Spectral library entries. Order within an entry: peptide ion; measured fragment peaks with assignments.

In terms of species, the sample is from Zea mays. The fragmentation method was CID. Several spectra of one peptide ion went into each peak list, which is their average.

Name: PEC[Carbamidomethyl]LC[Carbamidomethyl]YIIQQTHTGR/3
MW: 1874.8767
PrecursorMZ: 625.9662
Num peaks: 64
279.092 135
290.078 135
374.162 141
387.143 180 b3
412.194 140
414.206 194 y7++
434.144 176 internal C[Carbamidomethyl]LC[Carbamidomethyl]
452.168 183
470.239 277 y4
480.299 140
482.151 137
499.236 142
502.254 148
519.186 167
526.796 166
527.784 148
550.922 299
569.231 229
571.279 528 y5
581.329 228
581.932 169
589.280 245
603.820 147
614.278 185
616.524 178
620.280 335 prec-NH3+++
645.634 209
653.799 204
655.782 178
660.235 379 b5
670.377 999
677.206 138
678.387 412
680.313 150 y11-NH3++
682.286 209
683.329 412
688.823 300 y11++
694.373 554
699.341 810 y6
699.437 157
741.402 164
742.413 217
749.362 182
762.821 155
791.446 177
805.359 183
813.351 148
823.305 775 b6
823.422 313
824.292 160
825.295 253
825.378 620 y13++
827.398 971 y7
854.492 147
862.385 149
890.907 149
909.377 139
936.386 232 b7
937.374 219 b7 13C
940.486 849 y8
955.559 163
967.956 293
976.461 160
1216.637 168 y10
Confidence: 0.99

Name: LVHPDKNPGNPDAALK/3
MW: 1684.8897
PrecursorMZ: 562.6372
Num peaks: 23
332.203 154 b3-H2O
350.212 469 b3
355.155 236 internal PDAA
402.264 258 y4
438.190 180
468.238 135 internal PDAAL
517.290 151 y5
574.264 156
592.268 165
614.341 999 y6
623.267 172
660.325 117 y13-NH3++
668.836 395 y13++
678.325 156 b13++
690.383 149 b6
724.336 120
728.379 338 y7
737.361 142 y14++
785.405 391 y8
804.422 200 b7
882.455 774 y9
996.498 165 y10
1072.540 124 b10
Confidence: 0.99

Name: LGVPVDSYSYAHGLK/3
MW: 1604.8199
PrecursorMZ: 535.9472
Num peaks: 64
312.155 74 internal PVD
372.699 71
381.174 68
391.157 58
394.647 61
399.185 56 internal PVDS
400.163 43
446.216 43 y12+++
451.711 50
469.733 55 y8++
480.247 49
487.190 46
496.237 66
498.275 71
516.232 47
525.305 201 y5
534.248 44
554.192 47
560.251 43
566.305 43
570.266 53
588.749 58
589.769 112
590.768 114
592.250 43
608.294 59
614.774 65
616.275 65
616.796 100
620.297 97 y11++
621.781 49
626.385 99
639.833 64
646.302 64
649.274 113 internal PVDSYS
650.810 80
665.821 72
667.339 70
668.817 500 y12++
669.319 999
669.830 160
677.275 44
680.811 46
688.371 77 y6
705.350 66
709.343 45 y13-H2O++
710.822 61
711.338 70
719.311 58
738.342 107 y14-NH3++
741.354 55
744.400 102
746.348 61
747.360 77
775.403 53 y7
776.411 86
938.452 105 y8
939.469 53 y8 13C
994.426 71
1020.430 54
1025.490 183 y9
1140.521 83 y10
1141.527 210
1336.644 77 y12
Confidence: 0.99